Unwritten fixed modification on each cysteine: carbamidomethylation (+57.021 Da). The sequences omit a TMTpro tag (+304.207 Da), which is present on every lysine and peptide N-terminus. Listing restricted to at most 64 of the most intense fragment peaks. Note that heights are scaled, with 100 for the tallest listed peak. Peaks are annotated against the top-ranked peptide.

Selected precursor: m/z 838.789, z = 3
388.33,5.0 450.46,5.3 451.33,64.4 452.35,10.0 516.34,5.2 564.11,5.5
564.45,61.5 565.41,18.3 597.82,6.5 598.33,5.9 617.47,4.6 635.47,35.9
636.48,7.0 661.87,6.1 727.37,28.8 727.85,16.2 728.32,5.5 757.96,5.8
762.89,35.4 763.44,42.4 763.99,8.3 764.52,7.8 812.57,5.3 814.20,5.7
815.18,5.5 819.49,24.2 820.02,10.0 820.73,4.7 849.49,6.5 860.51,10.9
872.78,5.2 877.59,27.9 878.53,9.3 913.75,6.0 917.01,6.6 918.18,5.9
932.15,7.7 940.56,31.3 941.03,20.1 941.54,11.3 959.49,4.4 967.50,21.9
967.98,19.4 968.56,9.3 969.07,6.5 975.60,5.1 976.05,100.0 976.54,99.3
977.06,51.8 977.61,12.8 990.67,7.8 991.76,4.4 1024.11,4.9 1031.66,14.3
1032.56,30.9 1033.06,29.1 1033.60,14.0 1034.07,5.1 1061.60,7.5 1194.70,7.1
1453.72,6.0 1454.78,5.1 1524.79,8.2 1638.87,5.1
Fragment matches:
976.05  b_15^2
451.33  y_1
564.45  y_2
763.44  y_4
635.47  y_3
762.89  b_11^2
940.56  b_14^2
1032.56  b_16^2
727.37  b_10^2
877.59  y_5
819.49  b_12^2
565.41  y_2+i
1031.66  b_7
860.51  y_5-17
452.35  y_1+i
878.53  y_5+i
1524.79  b_11
990.67  y_6
1061.60  y_7
1194.70  b_8
636.48  y_3+i
597.82  b_8^2
661.87  b_9^2
1453.72  b_10
1454.78  b_10+i
617.47  y_3-18
991.76  y_6+i
Call: GQSPEDIYQMALNQALK
Certainty: confident
Modified residues: only the fixed ones | Elemental formula: C98[13C]14H182N24[15N]4O34S | Calculated monoisotopic mass: 2513.3445 Da | Explained intensity: 57% | Backbone bonds with an ion: 10 of 16 | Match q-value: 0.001 | Taxon: Macaca mulatta | Order not shown by the fragments: G1-I7

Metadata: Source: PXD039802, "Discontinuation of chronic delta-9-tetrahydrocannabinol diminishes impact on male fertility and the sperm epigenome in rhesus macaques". The specimen is from Macaca mulatta. Adult male rhesus macaques consumed daily THC edibles with stepwise dose increases, then stopped THC; each animal served as its own control. Seminal fluid was sampled before THC, at moderate and heavy THC doses, and after discontinuation, and compared by TMT quantitative proteomics. enzyme=trypsin. Recorded on Orbitrap Fusion. MS2 resolution: low (0.5 m/z tolerance).